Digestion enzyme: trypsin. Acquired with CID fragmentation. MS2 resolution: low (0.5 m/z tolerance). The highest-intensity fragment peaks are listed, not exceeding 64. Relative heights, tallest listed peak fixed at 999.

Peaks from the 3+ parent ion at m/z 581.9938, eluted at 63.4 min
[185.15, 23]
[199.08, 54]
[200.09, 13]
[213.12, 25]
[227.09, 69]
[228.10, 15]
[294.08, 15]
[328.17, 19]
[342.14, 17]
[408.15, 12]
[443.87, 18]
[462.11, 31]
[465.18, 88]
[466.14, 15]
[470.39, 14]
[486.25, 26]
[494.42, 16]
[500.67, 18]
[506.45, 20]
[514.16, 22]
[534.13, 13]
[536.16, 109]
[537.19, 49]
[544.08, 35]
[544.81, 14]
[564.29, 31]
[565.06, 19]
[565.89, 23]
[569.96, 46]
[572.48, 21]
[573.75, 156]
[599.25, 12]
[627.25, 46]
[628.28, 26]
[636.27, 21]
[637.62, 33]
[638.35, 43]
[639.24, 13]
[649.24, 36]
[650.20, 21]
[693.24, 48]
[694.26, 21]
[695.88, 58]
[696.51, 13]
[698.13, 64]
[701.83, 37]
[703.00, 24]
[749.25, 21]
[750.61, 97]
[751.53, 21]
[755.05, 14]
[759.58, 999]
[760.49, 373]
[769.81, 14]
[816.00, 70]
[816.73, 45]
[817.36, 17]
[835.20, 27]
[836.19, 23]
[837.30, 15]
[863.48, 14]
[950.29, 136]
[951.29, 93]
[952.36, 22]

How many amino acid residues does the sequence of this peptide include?
It has 15 residues.

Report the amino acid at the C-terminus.
K = lysine.

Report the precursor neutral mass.
Mass (neutral) 1742.960 Da, computed as (m/z − 1.00728) × 3.

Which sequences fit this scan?
LLDQTSVTHLFQITK - 99%

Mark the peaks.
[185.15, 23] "none"
[199.08, 54] "a2+"
[200.09, 13] "none"
[213.12, 25] "none"
[227.09, 69] "b2+"
[228.10, 15] "none"
[294.08, 15] "none"
[328.17, 19] "none"
[342.14, 17] "none"
[408.15, 12] "none"
[443.87, 18] "none"
[462.11, 31] "none"
[465.18, 88] "none"
[466.14, 15] "none"
[470.39, 14] "none"
[486.25, 26] "none"
[494.42, 16] "none"
[500.67, 18] "none"
[506.45, 20] "none"
[514.16, 22] "none"
[534.13, 13] "none"
[536.16, 109] "none"
[537.19, 49] "none"
[544.08, 35] "y9++"
[544.81, 14] "none"
[564.29, 31] "none"
[565.06, 19] "none"
[565.89, 23] "none"
[569.96, 46] "none"
[572.48, 21] "none"
[573.75, 156] "none"
[599.25, 12] "none"
[627.25, 46] "none"
[628.28, 26] "none"
[636.27, 21] "y5+"
[637.62, 33] "none"
[638.35, 43] "none"
[639.24, 13] "none"
[649.24, 36] "none"
[650.20, 21] "none"
[693.24, 48] "none"
[694.26, 21] "none"
[695.88, 58] "none"
[696.51, 13] "none"
[698.13, 64] "none"
[701.83, 37] "y12++"
[703.00, 24] "none"
[749.25, 21] "none"
[750.61, 97] "y13-H2O++"
[751.53, 21] "none"
[755.05, 14] "none"
[759.58, 999] "y13++"
[760.49, 373] "none"
[769.81, 14] "none"
[816.00, 70] "y14++"
[816.73, 45] "none"
[817.36, 17] "none"
[835.20, 27] "none"
[836.19, 23] "none"
[837.30, 15] "none"
[863.48, 14] "none"
[950.29, 136] "none"
[951.29, 93] "none"
[952.36, 22] "none"

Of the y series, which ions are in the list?
y5, y9, y12, y13 and y14.

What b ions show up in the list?
b2.

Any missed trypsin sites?
None present.

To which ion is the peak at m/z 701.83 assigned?
At m/z 701.83 the ion is y12++, which denotes the last 12 residues (QTSVTHLFQITK), charge 2+.